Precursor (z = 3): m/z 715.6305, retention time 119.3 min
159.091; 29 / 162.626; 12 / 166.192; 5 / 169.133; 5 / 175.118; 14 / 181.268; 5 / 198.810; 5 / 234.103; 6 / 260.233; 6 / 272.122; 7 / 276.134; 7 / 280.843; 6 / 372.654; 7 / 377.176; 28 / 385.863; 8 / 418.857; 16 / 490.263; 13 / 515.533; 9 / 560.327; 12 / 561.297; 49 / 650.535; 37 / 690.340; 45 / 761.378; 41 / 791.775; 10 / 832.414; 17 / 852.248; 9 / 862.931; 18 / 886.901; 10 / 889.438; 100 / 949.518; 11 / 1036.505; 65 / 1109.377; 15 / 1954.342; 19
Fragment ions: y1 (175.12) | y3 (377.18) | y4 (490.26) | y5 (561.30) | y6 (690.34) | y7 (761.38) | y8 (832.41) | y9 (889.44) | y10 (1036.51) | b8 (852.25) | b10 (1109.38) | internal-AAE (272.12) | internal-AFG (276.13) | imm W (159.09)
Peptide: DQGSC[Carbamidomethyl]GSC[Carbamidomethyl]WAFGAAEAISDR (0.99)
Mass error: +0.4 ppm
Share of listed intensity explained: 68%
Measured neutral mass: 2143.870 Da

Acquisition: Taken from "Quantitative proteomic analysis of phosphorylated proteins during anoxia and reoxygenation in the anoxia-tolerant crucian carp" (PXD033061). The sample was sourced from Carassius carassius. Experimental condition: material: brain; extract: phosphopeptides (TiO2 enrichment). Digestion: trypsin. The instrument used was Q Exactive.